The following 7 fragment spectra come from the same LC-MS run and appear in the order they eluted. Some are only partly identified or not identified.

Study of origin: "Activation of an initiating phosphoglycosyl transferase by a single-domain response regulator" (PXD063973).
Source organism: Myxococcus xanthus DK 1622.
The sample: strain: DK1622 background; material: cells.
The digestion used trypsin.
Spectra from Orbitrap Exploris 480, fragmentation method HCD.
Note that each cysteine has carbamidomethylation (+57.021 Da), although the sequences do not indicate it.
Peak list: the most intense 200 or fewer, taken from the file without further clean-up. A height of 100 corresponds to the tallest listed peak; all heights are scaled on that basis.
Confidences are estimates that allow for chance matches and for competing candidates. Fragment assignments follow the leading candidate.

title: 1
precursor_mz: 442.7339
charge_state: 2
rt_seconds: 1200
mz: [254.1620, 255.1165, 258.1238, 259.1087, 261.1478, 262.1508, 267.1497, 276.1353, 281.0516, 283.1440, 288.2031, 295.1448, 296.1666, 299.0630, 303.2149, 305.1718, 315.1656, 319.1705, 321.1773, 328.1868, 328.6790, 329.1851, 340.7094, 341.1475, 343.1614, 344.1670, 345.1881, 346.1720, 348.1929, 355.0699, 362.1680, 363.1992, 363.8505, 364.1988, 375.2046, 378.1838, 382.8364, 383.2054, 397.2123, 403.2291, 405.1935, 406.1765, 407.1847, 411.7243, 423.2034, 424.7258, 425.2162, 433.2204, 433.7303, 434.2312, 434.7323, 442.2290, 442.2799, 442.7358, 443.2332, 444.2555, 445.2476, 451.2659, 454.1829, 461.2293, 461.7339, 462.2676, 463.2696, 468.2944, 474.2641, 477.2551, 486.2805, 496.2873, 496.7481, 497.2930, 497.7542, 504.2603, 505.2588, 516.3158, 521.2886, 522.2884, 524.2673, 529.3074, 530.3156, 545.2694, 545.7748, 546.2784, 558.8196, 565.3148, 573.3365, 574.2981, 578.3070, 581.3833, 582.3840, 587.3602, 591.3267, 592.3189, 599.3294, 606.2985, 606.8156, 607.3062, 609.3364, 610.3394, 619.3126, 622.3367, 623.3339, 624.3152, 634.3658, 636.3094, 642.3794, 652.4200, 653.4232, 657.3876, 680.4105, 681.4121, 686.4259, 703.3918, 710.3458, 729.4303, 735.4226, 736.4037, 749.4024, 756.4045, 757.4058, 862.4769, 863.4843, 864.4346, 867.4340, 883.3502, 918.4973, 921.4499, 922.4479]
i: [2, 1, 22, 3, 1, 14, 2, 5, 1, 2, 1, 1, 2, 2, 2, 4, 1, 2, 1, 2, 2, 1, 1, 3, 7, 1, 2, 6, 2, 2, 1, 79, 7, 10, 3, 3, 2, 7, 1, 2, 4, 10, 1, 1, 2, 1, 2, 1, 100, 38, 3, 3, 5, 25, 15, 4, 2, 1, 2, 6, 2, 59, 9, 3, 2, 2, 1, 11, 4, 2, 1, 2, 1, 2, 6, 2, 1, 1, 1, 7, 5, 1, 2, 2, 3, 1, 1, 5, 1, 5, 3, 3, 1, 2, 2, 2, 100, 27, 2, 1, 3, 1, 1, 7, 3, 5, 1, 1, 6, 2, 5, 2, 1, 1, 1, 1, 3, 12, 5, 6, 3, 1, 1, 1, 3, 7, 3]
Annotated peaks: 262.15 y2; 363.20 y3; 462.27 y4; 609.34 y5; 305.17 y5²⁺; 756.40 y6; 276.14 b2; 423.20 b3; 710.35 b6; 345.19 y3-H2O; 346.17 y3-NH3; 444.26 y4-H2O; 591.33 y5-H2O; 296.17 y5-H2O²⁺; 258.12 b2-H2O; 259.11 b2-NH3; 405.19 b3-H2O; 406.18 b3-NH3; 504.26 b4-H2O; 606.30 b5-NH3; 433.73 prec-H2O²⁺; 442.74 prec²⁺; 267.15 internal-FF-CO; 295.14 internal-FF; 348.19 internal-FVT; 364.20 y3 13C; 434.23 prec-H2O²⁺ 13C; 434.73 prec-H2O²⁺ 13C2; 443.23 prec²⁺ 13C; 463.27 y4 13C; 505.26 b4-H2O 13C; 610.34 y5 13C; 757.41 y6 13C
Rank 1: QFFVTSR, 0.99

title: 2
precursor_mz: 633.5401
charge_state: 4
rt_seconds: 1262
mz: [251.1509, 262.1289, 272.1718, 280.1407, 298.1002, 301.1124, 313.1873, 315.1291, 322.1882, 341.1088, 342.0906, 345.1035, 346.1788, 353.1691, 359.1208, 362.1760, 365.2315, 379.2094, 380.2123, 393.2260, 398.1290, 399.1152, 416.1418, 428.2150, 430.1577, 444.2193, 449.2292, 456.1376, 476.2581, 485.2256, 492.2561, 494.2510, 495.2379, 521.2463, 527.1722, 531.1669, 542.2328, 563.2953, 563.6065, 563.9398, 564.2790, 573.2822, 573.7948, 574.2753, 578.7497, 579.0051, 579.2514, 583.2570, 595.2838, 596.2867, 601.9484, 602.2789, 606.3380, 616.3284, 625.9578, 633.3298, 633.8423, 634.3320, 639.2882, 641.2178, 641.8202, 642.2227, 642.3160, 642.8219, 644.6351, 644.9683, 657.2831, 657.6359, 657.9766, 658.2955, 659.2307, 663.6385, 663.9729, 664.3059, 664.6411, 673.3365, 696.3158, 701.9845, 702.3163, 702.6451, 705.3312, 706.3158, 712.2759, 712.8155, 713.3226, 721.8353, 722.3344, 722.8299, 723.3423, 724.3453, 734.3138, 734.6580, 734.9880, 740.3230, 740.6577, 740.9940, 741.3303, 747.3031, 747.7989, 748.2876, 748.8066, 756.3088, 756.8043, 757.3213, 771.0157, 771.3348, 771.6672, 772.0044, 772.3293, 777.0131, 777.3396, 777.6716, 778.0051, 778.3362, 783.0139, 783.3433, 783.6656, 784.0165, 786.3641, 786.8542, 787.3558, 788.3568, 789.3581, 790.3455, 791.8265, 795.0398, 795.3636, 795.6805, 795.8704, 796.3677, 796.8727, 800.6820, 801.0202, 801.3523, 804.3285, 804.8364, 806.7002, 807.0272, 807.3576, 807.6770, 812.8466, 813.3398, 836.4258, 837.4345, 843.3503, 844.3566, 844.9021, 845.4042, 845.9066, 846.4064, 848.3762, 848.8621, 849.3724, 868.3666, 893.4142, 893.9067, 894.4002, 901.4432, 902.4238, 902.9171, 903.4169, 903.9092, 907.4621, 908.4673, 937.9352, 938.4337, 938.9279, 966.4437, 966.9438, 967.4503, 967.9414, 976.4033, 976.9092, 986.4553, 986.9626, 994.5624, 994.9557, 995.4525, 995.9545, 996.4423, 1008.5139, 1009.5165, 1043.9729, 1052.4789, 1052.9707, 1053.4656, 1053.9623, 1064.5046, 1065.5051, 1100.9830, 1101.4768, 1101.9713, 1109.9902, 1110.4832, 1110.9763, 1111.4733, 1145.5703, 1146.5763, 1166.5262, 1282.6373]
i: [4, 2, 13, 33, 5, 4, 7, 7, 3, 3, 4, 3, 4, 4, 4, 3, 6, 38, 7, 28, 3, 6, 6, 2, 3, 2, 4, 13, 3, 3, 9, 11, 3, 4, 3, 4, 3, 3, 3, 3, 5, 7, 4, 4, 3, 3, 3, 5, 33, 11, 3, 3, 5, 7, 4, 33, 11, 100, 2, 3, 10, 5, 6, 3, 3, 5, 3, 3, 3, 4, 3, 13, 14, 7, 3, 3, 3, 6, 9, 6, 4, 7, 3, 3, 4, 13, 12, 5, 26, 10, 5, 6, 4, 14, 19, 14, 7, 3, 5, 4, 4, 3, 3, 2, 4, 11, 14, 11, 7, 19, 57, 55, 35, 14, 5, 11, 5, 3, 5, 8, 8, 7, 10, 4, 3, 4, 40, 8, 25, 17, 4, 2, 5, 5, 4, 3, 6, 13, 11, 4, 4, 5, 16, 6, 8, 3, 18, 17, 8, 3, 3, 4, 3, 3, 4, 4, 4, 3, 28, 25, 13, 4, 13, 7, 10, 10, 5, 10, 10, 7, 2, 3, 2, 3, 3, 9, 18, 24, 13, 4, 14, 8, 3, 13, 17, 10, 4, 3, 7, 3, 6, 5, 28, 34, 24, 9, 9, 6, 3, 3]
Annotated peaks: 322.19 y2; 379.21 y3; 595.28 y5; 723.34 y6; 362.18 y6²⁺; 836.43 y7; 907.46 y8; 1008.51 y9; 1145.57 y10; 573.28 y10²⁺; 1282.64 y11; 641.82 y11²⁺; 721.84 y12²⁺; 795.36 y13²⁺; 844.90 y14²⁺; 563.61 y14³⁺; 902.42 y15²⁺; 601.95 y15³⁺; 937.94 y16²⁺; 966.44 y17²⁺; 644.64 y17³⁺; 994.96 y18²⁺; 663.64 y18³⁺; 1052.48 y19²⁺; 701.98 y19³⁺; 1109.99 y20²⁺; 740.32 y20³⁺; 783.01 y21³⁺; 806.70 y22³⁺; 313.19 b3; 428.22 b4; 657.28 b7; 843.35 b9; 812.85 b15²⁺; 542.23 b15³⁺; 848.38 b16²⁺; 705.33 y6-H2O; 706.32 y6-NH3; 353.17 y6-H2O²⁺; 564.28 y10-H2O²⁺; 713.32 y12-NH3²⁺; 786.36 y13-H2O²⁺; 786.85 y13-NH3²⁺; 893.41 y15-H2O²⁺; 986.46 y18-NH3²⁺; 1100.98 y20-H2O²⁺; 1101.48 y20-NH3²⁺; 804.33 b15-NH3²⁺; 301.11 internal-DGGA; 315.13 internal-AQD; 345.10 internal-DDGG; 359.12 internal-QDD; 416.14 internal-QDDG; 430.16 internal-AQDD; 380.21 y3 13C; 563.94 y14³⁺ 13C; 596.29 y5 13C; 602.28 y15³⁺ 13C; 642.32 y11²⁺ 13C; 642.82 y11²⁺ 13C2; 644.97 y17³⁺ 13C; 663.97 y18³⁺ 13C; 664.31 y18³⁺ 13C2; 664.64 y18³⁺ 13C3; 702.32 y19³⁺ 13C; 702.65 y19³⁺ 13C2; 722.33 y12²⁺ 13C; 722.83 y12²⁺ 13C2; 724.35 y6 13C; 740.66 y20³⁺ 13C; 740.99 y20³⁺ 13C2; 741.33 y20³⁺ 13C3; 783.34 y21³⁺ 13C; 787.36 y13-NH3²⁺ 13C; 795.87 y13²⁺ 13C; 796.37 y13²⁺ 13C2; 796.87 y13²⁺ 13C3; 804.84 b15-NH3²⁺ 13C; 807.03 y22³⁺ 13C; 807.36 y22³⁺ 13C2; 837.43 y7 13C; 844.36 b9 13C; 845.40 y14²⁺ 13C; 845.91 y14²⁺ 13C2; 846.41 y14²⁺ 13C3; 908.47 y8 13C; 938.43 y16²⁺ 13C; 938.93 y16²⁺ 13C2; 966.94 y17²⁺ 13C; 967.45 y17²⁺ 13C2; 986.96 y18-NH3²⁺ 13C; 995.45 y18²⁺ 13C; 995.95 y18²⁺ 13C2; 1009.52 y9 13C; 1101.97 y20-NH3²⁺ 13C; 1110.48 y20²⁺ 13C; 1110.98 y20²⁺ 13C2; 1111.47 y20²⁺ 13C3; 1146.58 y10 13C
Rank 1: IAQDDGGADVFCHHTAIQTDGFR, 0.99

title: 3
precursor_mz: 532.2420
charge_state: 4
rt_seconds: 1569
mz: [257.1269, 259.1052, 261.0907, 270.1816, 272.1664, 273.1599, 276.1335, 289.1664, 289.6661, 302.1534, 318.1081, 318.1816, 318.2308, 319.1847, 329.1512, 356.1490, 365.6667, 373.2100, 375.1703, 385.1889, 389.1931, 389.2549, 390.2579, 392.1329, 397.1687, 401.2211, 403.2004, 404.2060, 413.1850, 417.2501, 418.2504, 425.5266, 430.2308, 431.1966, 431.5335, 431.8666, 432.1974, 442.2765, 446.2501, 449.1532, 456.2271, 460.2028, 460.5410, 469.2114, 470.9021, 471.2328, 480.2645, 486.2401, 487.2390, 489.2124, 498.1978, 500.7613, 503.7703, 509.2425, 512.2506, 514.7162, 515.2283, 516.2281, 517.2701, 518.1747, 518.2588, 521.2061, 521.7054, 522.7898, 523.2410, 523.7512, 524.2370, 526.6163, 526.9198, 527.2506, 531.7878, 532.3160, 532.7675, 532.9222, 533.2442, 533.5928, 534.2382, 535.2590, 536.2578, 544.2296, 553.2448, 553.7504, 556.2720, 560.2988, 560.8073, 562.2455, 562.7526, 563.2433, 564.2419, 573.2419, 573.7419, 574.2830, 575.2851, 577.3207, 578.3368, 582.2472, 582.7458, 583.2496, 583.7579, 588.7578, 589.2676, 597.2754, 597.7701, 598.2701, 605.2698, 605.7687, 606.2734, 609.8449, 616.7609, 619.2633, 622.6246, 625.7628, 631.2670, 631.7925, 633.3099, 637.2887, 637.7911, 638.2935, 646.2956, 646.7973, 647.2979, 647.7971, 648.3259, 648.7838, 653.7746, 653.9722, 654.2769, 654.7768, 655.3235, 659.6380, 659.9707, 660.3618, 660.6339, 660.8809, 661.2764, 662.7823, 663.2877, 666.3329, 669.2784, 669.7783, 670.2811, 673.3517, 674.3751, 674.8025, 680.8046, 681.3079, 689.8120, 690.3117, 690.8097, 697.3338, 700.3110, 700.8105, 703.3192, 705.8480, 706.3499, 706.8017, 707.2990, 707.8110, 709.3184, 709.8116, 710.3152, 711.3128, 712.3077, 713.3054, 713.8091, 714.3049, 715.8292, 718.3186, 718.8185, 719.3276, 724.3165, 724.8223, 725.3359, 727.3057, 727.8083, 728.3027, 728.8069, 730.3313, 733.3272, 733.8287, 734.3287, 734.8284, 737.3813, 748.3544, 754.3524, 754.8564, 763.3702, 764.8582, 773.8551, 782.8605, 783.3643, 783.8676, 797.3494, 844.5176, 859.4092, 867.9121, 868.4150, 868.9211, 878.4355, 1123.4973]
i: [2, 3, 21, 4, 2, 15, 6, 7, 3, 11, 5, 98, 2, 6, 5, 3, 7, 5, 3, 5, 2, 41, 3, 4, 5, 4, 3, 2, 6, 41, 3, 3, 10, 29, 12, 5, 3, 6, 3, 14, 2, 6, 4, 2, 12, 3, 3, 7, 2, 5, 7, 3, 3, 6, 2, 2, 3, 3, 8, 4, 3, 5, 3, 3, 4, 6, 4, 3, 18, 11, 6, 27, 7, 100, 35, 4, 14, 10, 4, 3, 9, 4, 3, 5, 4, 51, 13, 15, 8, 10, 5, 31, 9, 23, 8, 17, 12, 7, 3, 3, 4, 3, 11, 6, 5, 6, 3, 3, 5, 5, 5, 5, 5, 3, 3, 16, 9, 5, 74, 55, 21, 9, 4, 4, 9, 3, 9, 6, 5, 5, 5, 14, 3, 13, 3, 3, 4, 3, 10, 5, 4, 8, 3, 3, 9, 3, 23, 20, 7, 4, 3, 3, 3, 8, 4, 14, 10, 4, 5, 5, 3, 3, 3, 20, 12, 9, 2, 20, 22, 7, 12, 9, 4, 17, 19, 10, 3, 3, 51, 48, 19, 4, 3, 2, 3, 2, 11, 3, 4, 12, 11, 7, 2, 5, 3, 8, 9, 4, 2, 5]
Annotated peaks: 373.21 y3; 430.23 y4; 574.28 y6; 673.35 y7; 1123.50 y11; 597.77 y12²⁺; 646.30 y13²⁺; 689.81 y14²⁺; 733.33 y15²⁺; 782.86 y16²⁺; 867.91 y18²⁺; 261.09 b2; 392.13 b3; 449.15 b4; 556.27 y6-H2O; 553.24 y11-H2O²⁺; 637.29 y13-H2O²⁺; 680.80 y14-H2O²⁺; 724.32 y15-H2O²⁺; 773.86 y16-H2O²⁺; 859.41 y18-NH3²⁺; 544.23 b5-H2O; 730.33 b7-H2O; 709.32 prec³⁺; 270.18 internal-GLV; 302.15 internal-MGL; 401.22 internal-MGLV; 431.20 internal-EMGL; 432.20 internal-EMGL 13C; 553.75 y11-H2O²⁺ 13C; 575.29 y6 13C; 598.27 y12²⁺ 13C; 637.79 y13-H2O²⁺ 13C; 638.29 y13-H2O²⁺ 13C2; 646.80 y13²⁺ 13C; 647.30 y13²⁺ 13C2; 647.80 y13²⁺ 13C3; 681.31 y14-H2O²⁺ 13C; 690.31 y14²⁺ 13C; 690.81 y14²⁺ 13C2; 724.82 y15-H2O²⁺ 13C; 733.83 y15²⁺ 13C; 734.33 y15²⁺ 13C2; 734.83 y15²⁺ 13C3; 783.36 y16²⁺ 13C; 783.87 y16²⁺ 13C2; 868.42 y18²⁺ 13C; 868.92 y18²⁺ 13C2
Rank 1: MEMGLVSSPAPVSEVGSGPEK, carrying a calcium ion in place of two protons (+37.947 Da) at an undetermined site, 0.90

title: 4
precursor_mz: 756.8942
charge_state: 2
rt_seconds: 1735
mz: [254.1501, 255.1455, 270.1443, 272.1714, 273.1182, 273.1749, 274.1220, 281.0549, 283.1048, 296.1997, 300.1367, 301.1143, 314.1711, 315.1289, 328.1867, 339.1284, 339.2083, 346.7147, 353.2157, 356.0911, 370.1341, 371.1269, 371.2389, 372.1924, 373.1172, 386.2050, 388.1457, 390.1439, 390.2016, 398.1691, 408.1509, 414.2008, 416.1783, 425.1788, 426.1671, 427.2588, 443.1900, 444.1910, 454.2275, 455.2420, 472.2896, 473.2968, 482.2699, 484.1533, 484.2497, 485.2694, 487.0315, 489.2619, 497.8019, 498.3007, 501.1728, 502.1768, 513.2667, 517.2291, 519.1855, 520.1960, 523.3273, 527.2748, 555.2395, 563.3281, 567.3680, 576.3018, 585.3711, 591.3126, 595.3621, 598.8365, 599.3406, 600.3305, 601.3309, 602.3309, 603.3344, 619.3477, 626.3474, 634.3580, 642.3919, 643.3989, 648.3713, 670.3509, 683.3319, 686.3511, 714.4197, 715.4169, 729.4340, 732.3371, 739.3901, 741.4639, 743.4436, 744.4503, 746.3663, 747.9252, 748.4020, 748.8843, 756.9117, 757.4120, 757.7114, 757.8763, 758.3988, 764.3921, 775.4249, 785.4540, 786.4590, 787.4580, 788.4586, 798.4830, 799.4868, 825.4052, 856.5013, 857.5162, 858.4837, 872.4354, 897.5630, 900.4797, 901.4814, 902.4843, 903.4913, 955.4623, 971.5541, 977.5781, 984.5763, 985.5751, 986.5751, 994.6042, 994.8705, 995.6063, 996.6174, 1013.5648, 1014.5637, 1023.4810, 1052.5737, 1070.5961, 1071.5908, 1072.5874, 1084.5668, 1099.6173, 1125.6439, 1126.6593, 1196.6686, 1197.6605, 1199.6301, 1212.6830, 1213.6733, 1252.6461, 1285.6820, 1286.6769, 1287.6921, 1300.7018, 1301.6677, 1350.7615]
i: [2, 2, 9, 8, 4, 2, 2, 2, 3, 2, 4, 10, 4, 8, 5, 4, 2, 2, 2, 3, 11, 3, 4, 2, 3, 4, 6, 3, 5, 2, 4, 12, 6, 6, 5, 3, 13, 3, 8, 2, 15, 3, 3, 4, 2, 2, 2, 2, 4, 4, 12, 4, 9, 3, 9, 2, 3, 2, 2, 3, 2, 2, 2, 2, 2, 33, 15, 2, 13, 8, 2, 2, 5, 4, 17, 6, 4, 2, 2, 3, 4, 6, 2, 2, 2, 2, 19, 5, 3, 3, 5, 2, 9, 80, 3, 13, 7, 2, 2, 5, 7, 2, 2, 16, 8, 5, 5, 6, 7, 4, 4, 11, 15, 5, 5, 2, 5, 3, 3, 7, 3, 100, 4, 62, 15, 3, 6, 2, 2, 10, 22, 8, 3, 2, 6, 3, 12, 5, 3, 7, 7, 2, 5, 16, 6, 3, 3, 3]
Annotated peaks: 472.29 y4; 585.37 y5; 642.39 y6; 741.46 y7; 371.24 y7²⁺; 798.48 y8; 897.56 y9; 994.60 y10; 497.80 y10²⁺; 1125.64 y11; 563.33 y11²⁺; 1212.68 y12; 301.11 b3; 388.15 b4; 519.19 b5; 567.37 y5-H2O; 977.58 y10-NH3; 283.10 b3-H2O; 370.13 b4-H2O; 371.13 b4-NH3; 501.17 b5-H2O; 1023.48 b11-H2O; 273.12 a3; 254.15 internal-PVG; 353.22 internal-PVGV; 444.19 internal-QSMP; 523.33 internal-PVGVGL; 274.12 a3 13C; 473.30 y4 13C; 498.30 y10²⁺ 13C; 502.18 b5-H2O 13C; 643.40 y6 13C; 799.49 y8 13C; 995.61 y10 13C; 996.62 y10 13C2
Rank 1: N(deam)GQSMPVGVGLPTVR, 0.95

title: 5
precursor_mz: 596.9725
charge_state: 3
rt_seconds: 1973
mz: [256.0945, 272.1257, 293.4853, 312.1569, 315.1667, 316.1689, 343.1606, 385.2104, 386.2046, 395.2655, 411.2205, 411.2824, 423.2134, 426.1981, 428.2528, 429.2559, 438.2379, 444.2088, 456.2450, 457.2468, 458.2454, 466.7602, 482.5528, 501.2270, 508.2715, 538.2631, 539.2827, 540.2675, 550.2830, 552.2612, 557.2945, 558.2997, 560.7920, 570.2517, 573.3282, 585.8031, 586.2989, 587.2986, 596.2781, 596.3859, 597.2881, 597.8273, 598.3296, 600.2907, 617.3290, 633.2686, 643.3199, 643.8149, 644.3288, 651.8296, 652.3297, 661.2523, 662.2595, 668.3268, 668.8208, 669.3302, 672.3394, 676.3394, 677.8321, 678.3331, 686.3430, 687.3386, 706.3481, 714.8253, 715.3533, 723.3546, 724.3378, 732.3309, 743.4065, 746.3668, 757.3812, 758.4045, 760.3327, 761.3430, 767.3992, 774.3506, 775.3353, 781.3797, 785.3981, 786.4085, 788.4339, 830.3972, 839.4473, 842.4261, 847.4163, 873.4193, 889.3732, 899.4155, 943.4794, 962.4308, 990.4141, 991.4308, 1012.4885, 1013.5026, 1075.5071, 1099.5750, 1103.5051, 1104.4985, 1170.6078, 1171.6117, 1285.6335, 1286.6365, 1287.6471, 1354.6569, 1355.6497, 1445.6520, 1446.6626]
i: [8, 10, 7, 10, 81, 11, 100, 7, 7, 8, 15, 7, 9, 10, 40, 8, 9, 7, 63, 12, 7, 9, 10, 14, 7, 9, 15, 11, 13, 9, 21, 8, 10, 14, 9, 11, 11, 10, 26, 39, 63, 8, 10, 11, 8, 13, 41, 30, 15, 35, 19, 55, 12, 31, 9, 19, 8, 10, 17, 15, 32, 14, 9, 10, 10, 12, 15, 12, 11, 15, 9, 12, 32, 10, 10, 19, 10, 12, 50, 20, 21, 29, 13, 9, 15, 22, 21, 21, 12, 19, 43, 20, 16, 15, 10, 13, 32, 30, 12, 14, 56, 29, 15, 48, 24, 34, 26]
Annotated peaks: 343.16 b4; 456.25 b5; 557.29 b6; 686.34 b7; 785.40 b8; 842.43 b9; 1099.58 b11; 550.28 b11²⁺; 1170.61 b12; 585.80 b12²⁺; 1285.63 b13; 643.32 b13²⁺; 1445.65 b14; 672.34 y6-H2O; 715.35 y13-NH3²⁺; 438.24 b5-H2O; 539.28 b6-H2O; 668.33 b7-H2O; 767.40 b8-H2O; 714.83 b14-NH3²⁺; 315.17 a4; 428.25 a5; 272.13 internal-GDV; 385.21 internal-GDVI; 386.20 internal-GKEA; 444.21 internal-KEAD; 316.17 a4 13C; 429.26 a5 13C; 457.25 b5 13C; 558.30 b6 13C; 669.33 b7-H2O 13C; 786.41 b8 13C; 1171.61 b12 13C; 1286.64 b13 13C; 1287.65 b13 13C2; 1446.66 b14 13C
Rank 1: AGDVITEVGKEADCIVL, 0.99

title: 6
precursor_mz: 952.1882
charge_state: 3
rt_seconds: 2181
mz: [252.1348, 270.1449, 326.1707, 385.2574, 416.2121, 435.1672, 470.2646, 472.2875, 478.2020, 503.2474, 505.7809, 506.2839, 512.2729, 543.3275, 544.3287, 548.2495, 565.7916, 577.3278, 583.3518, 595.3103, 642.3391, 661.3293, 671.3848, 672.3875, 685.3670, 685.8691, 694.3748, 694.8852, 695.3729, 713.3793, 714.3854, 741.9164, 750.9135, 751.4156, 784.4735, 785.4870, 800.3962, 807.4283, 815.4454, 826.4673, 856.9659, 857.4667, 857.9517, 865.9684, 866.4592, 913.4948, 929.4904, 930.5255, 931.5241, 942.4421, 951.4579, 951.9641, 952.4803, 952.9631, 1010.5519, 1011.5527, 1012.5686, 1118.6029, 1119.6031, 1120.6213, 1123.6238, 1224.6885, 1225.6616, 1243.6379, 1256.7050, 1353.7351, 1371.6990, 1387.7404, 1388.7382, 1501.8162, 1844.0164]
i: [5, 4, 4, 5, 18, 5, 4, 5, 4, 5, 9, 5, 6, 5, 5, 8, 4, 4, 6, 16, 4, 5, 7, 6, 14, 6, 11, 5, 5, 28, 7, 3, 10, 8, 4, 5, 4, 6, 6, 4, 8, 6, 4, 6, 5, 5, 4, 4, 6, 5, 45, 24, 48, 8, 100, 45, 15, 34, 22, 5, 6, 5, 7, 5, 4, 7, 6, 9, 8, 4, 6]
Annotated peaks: -
Rank 1: none found

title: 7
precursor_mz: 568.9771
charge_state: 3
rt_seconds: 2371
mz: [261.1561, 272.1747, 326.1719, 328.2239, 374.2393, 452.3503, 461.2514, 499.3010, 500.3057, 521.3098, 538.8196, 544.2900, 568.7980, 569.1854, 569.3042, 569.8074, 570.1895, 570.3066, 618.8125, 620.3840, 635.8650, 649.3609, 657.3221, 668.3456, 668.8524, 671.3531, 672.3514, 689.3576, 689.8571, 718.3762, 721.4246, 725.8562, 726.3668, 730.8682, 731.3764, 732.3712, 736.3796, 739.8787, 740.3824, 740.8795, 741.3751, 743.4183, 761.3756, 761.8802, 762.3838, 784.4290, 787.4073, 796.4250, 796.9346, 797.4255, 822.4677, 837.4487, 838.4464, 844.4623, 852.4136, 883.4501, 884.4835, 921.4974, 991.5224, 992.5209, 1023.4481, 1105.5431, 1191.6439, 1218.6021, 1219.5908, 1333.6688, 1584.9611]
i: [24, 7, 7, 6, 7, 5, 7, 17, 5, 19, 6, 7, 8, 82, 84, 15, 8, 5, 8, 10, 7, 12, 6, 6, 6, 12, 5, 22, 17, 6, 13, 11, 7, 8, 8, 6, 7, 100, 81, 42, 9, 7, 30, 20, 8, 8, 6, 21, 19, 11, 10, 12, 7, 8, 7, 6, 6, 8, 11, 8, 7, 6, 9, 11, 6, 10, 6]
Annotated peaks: 261.16 y2; 374.24 y3; 521.31 y4; 620.38 y5; 721.42 y6; 822.47 y7; 689.36 y12²⁺; 739.88 y13²⁺; 796.43 y14²⁺; 328.22 b3; 736.38 b7; 883.45 b8; 730.87 y13-H2O²⁺; 787.41 y14-H2O²⁺; 718.38 b7-H2O; 689.86 y12²⁺ 13C; 731.38 y13-H2O²⁺ 13C; 740.38 y13²⁺ 13C; 740.88 y13²⁺ 13C2; 741.38 y13²⁺ 13C3
Rank 1: LLTGESLFTTVFLNK, carrying a sodium ion in place of a proton (+21.982 Da) at an undetermined site, 0.90